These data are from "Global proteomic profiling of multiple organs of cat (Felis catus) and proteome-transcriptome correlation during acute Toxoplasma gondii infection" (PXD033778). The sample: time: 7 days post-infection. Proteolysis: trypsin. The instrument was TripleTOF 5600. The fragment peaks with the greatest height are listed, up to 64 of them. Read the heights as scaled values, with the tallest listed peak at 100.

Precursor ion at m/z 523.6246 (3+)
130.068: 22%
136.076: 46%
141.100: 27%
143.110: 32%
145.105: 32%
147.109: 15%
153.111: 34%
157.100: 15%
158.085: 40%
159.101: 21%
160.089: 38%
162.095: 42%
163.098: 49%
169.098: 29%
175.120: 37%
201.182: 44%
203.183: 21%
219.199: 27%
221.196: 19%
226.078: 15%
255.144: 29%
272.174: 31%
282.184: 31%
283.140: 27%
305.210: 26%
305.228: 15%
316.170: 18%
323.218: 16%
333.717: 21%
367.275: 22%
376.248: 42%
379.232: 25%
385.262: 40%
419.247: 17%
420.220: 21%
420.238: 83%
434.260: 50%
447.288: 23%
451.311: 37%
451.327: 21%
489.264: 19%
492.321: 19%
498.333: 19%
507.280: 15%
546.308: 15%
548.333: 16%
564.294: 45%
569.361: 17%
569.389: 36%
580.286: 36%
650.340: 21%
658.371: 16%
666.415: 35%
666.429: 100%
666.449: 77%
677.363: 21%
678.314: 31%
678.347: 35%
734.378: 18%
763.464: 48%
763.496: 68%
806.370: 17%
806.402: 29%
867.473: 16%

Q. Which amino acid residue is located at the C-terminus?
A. Residue: arginine (R).

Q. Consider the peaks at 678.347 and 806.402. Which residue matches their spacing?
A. A residue mass of 128.059, that of glutamine (Q), matches the observed gap of 128.055.

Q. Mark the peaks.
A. 175.120 [y1] | 255.144 [y2-17] | 272.174 [y2] | 282.184 [int. PAL] | 333.717 [y6(2+)] | 385.262 [y3] | 420.238 [b1] | 489.264 [b2-18] | 492.321 [int. PPALL] | 498.333 [y4] | 507.280 [b2] | 564.294 [b3] | 569.389 [y5] | 666.429 [y6] | 678.347 [b4] | 763.496 [y7] | 806.402 [b5]

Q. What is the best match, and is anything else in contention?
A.
1) [iTRAQ8plex]-DSGNQPPALLPR | high

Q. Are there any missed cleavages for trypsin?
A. There are none.

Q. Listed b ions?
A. b1, b2, b3, b4 and b5.

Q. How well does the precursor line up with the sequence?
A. The error is -6.7 ppm, given a calculated m/z of 523.6281.